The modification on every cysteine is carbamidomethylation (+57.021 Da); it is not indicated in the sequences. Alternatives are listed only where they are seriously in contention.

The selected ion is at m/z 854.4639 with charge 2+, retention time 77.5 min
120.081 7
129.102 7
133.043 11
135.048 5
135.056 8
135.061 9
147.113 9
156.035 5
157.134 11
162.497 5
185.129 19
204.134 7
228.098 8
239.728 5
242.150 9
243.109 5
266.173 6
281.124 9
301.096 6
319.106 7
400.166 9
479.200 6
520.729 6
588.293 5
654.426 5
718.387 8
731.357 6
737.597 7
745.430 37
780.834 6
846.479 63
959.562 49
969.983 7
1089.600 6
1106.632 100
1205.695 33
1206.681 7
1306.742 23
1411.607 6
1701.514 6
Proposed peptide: LAGCTVFITGASRGIGK 99%
Chemical formula: C74H126N22O22S; Calculated monoisotopic mass: 1706.9138 Da; Explained intensity: 74%; Cleavages seen: 10 of 16; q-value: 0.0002; Order not shown by the fragments: L1-A2, G10-I15
Fragment assignments:
* 120.081 = imm(F)
* 129.102 = y1-H2O
* 133.043 = imm(C(cam))
* 147.113 = y1
* 157.134 = a2
* 185.129 = b2
* 204.134 = y2
* 242.150 = b3
* 301.096 = int(GCT-H2O)
* 319.106 = int(GCT)
* 731.357 = b7-H2O
* 745.430 = y8
* 846.479 = y9
* 959.562 = y10
* 1089.600 = y11-NH3
* 1106.632 = y11
* 1205.695 = y12
* 1306.742 = y13

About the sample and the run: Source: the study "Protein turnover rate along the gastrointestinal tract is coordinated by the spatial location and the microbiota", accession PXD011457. The analysed material came from Mus musculus. Sample details: fraction: SAX fraction pH 11. Enzyme used for proteolysis: trypsin. The method of fragmentation was HCD.